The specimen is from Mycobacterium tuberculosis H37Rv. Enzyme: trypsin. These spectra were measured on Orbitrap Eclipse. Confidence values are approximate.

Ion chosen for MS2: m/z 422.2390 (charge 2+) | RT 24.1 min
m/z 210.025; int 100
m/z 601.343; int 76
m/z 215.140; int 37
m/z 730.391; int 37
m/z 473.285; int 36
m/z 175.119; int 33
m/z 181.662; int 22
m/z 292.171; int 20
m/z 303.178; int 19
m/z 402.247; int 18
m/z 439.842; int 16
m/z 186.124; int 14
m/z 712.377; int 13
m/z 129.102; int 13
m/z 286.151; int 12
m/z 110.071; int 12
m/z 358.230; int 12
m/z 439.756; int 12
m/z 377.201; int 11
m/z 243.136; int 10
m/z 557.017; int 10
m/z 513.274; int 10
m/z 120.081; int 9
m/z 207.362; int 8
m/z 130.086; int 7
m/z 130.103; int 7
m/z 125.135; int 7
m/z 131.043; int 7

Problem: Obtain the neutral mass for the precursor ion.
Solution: That works out to 842.463 Da: (m/z − 1.00728) × 2.

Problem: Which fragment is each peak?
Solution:
ion	m/z
y1	175.119
y2	303.178
y3	402.247
y4	473.285
y5	601.343
y6	730.391
b2	243.136
y2-17	286.151
y6-18	712.377
a2	215.140

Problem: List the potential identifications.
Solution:
1. LEQAVQR 99%